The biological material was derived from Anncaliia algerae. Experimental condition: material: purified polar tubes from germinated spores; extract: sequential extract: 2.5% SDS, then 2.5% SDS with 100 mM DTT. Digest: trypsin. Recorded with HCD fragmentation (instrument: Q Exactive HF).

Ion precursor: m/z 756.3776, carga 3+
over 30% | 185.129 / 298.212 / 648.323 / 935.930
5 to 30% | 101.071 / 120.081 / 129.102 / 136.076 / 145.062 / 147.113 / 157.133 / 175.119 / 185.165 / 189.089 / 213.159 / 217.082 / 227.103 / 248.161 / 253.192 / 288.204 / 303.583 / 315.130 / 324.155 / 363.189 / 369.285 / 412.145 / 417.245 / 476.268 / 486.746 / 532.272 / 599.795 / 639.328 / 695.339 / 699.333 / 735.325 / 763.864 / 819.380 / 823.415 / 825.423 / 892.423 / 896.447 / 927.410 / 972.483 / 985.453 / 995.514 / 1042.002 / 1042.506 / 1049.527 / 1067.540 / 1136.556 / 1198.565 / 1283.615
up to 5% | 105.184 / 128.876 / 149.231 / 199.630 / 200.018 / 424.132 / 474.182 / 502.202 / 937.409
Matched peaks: 175.12: y1 +R, 288.20: y2 +I, 417.25: y3 +E, 532.27: y4 +D, 695.34: y5 +Y, 823.42: y6 +K, 1049.53: y8 +PE, 1136.56: y9 +S, 1283.62: y10 +F, 699.33: y11++ +N, 763.86: y12++ +E, 892.42: y14++ +EQ, 935.93: y15++ +S, 985.45: y16++ +V, 1042.00: y17++ +L, 185.13: b2 +IA, 298.21: b3 +L, 819.38: y13-NH3++, 927.41: y15-NH3++, 157.13: a2, 185.17: internal LV-CO, 189.09: internal SE-CO, 213.16: internal LV, 217.08: internal SE, 227.10: internal PE, 474.18: internal SEQE, 101.07: Imm-Q, 120.08: Imm-F, 136.08: Imm-Y, 1042.51: y17++ 13C
Match: IALVSEQENFSPEKYDEIR (prob. 99%)
Modified residues: none; Formula: C100H155N25O35; Precursor error: -0.3 ppm; Matched intensity: 59%; Backbone bonds with an ion: 15 of 18; Order not shown by the fragments: I1-A2, E6-Q7, P12-E13